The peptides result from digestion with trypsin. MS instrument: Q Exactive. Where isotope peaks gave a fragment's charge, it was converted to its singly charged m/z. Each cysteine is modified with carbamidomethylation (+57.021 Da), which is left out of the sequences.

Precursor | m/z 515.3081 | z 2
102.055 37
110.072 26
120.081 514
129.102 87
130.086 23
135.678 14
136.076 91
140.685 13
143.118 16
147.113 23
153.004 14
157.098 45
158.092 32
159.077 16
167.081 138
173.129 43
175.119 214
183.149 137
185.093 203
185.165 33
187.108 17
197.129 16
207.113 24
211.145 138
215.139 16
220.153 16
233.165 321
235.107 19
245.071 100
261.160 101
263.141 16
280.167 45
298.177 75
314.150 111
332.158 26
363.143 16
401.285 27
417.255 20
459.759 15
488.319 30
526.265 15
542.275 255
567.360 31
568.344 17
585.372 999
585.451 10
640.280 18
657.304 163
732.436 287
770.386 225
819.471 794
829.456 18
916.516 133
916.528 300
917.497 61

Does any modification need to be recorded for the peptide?
Negative.

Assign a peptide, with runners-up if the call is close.
LPSFPSLIR (confidence 99%)

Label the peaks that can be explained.
120.081  immonium F
157.098  internal-PS-CO
158.092  y1-NH3
167.081  internal-PS-H2O
175.119  y1
183.149  a2
185.093  internal-PS
207.113  internal-SF-CO
211.145  b2
235.107  internal-SF
280.167  b3-H2O
298.177  b3
314.150  internal-PSF-H2O
332.158  internal-PSF
401.285  y3
488.319  y4
567.360  y5-H2O
568.344  y5-NH3
585.372  y5
732.436  y6
819.471  y7
916.528  y8

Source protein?
Phosphodiesterase (Tb09.160.3590, Q38F46), residues 188 to 196.